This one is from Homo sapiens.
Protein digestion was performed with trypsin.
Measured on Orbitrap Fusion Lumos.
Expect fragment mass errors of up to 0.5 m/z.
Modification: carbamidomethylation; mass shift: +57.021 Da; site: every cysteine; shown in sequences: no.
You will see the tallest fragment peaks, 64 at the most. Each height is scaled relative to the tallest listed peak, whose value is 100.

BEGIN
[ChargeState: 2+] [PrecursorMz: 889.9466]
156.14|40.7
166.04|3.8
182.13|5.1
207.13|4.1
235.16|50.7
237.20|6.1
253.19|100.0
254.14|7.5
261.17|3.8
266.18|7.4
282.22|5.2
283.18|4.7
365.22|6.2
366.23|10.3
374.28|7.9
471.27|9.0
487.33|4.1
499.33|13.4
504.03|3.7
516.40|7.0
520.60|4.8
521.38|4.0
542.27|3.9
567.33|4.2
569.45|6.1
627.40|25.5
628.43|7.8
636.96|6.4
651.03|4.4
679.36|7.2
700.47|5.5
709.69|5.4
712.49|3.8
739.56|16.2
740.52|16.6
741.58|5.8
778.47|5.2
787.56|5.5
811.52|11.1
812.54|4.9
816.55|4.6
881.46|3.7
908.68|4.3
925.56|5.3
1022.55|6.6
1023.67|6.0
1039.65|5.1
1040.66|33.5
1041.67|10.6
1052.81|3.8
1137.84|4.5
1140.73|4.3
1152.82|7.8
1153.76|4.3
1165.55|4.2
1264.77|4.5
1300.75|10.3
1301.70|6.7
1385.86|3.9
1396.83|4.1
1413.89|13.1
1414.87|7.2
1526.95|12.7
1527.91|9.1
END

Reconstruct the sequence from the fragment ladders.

For the precursor at m/z 889.9466 in charge state 2+, the neutral mass is 1777.879 Da.

y series from the C-terminal end, starting value H2O + H+ (19.018):
y1 156.14: +137.12 = H
y2 253.19: +97.05 = P
y3 366.23: +113.04 = L/I
y? 739.56: +373.33 = an unresolved gap
y? 1039.65: +300.09 = a gap, perhaps H + Y, or N + W
y? 1152.82: +113.17 = L/I
From the last y ion to the intact peptide (MH+): 626.07 = an unresolved gap

For the b series, read from the N-terminus and start from a proton (1.007):
b? 499.33: +498.32 = an unresolved gap
b? 627.40: +128.07 = K/Q
b? 740.52: +113.12 = L/I
b? 811.52: +71.00 = A
b? 925.56: +114.04 = N
b? 1040.66: +115.10 = D
b? 1300.75: +260.09 = a gap, perhaps E + M, or F + L/I, or L/I + M(+15.99), or P + Y
b? 1413.89: +113.14 = L/I
b? 1526.95: +113.06 = L/I
How far from the last b ion to MH+ minus water? 233.93 = a gap, perhaps A + Y, or F + S, or H + P, or M(+15.99) + S

So far the sequence reads [498.32 Da](K/Q)LAND[260.09 Da]LLPH, with masses in place of the unread parts. Leu and Ile weigh the same, so both are written L.

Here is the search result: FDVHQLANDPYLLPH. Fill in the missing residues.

FDVH accounts for the 498.32 gap (calc. 498.223).
PY accounts for the 260.09 gap (calc. 260.116).
Total: 1777.879 Da calculated, 1777.879 Da from the precursor.

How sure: very high
Ions assigned: [(156.14, "y1"), (253.19, "y2"), (366.23, "y3"), (739.56, "y6"), (1039.65, "y9"), (520.60, "y9(2+)"), (1152.82, "y10"), (709.69, "y12(2+)"), (816.55, "y14(2+)"), (499.33, "b4"), (627.40, "b5"), (740.52, "b6"), (811.52, "b7"), (925.56, "b8"), (1040.66, "b9"), (1300.75, "b11"), (1413.89, "b12"), (1526.95, "b13"), (908.68, "b8-17"), (1396.83, "b12-17"), (235.16, "a2"), (471.27, "a4"), (712.49, "a6"), (1385.86, "a12"), (628.43, "b5 iso1"), (741.58, "b6 iso1"), (812.54, "b7 iso1"), (1041.67, "b9 iso1"), (1153.76, "y10 iso1"), (1301.70, "b11 iso1"), (1414.87, "b12 iso1"), (1527.91, "b13 iso1")]